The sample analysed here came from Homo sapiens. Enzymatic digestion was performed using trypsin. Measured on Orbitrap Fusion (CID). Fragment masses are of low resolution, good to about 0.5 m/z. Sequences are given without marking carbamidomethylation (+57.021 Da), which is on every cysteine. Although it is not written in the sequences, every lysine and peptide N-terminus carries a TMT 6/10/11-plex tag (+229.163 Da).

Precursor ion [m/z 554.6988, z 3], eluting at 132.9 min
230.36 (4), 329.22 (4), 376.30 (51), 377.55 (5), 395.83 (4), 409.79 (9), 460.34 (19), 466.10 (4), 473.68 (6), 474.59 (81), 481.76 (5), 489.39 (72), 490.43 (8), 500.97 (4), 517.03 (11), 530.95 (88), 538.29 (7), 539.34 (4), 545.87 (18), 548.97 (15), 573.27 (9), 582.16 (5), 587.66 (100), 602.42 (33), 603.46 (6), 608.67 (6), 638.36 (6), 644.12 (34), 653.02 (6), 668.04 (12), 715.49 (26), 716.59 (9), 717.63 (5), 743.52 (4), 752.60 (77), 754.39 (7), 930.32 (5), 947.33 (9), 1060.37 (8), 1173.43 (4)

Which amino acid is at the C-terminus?
Lysine, written K.

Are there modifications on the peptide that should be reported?
No, there is none to report.

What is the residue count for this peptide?
It contains 10 residues.

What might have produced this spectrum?
RLGVYELLLK
Posterior probability: 90%

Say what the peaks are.
376.30 [y(1)+]; 409.79 [b(5)++]; 474.59 [b(6)++]; 489.39 [y(2)+]; 490.43 [y(2)+ M+1]; 530.95 [b(7)++]; 538.29 [b(3)-H2O+]; 548.97 [prec-H2O+++]; 573.27 [y(8)-H2O++]; 587.66 [b(8)++]; 602.42 [y(3)+]; 603.46 [y(3)+ M+1]; 638.36 [b(4)-NH3+]; 644.12 [b(9)++]; 715.49 [y(4)+]; 716.59 [y(4)+ M+1]